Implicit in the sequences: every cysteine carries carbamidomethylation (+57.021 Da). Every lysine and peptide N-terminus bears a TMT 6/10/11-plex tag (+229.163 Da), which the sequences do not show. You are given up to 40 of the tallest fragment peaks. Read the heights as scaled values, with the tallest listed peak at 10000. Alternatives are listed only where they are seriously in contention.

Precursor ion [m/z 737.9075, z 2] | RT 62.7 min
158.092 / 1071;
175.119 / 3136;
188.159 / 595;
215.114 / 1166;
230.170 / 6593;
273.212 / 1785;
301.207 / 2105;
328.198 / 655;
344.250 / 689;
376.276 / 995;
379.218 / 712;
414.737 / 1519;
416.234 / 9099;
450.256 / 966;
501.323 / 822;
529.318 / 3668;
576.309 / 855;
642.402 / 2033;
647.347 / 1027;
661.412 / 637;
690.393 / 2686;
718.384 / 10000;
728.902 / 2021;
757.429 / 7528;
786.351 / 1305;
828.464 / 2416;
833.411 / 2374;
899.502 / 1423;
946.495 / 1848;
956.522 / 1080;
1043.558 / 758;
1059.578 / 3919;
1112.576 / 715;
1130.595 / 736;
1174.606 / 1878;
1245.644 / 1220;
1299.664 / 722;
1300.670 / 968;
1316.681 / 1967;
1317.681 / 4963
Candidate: ADLIDAAGSSLGR
Conf.: confident, 99%
Molecular formula: C59[13C]4H108N17[15N]O22
Monoisotopic mass: 1473.7990 Da
Intensity explained: 78%
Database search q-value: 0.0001
Neutral mass: 1473.800 Da
Peak identities:
158.092: y1-NH3
175.119: y1
215.114: y2-NH3
230.170: tag ion
273.212: a1
301.207: b1
328.198: y3-NH3
416.234: b2
501.323: a3
529.318: b3
576.309: y6
642.402: b4
647.347: y7
718.384: y8
728.902: precursor-H2O++
757.429: b5
828.464: b6
833.411: y9
899.502: b7
946.495: y10
956.522: b8
1043.558: b9
1059.578: y11
1112.576: b10-H2O
1130.595: b10
1174.606: y12

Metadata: Species in the dataset: Homo sapiens and Mus musculus. Experimental condition: method: TMT isobaric labelling, high pH reversed-phase fractionation, nanoLC-MS/MS DDA; fraction: fraction 11. The digest was prepared with trypsin. Acquired with HCD fragmentation.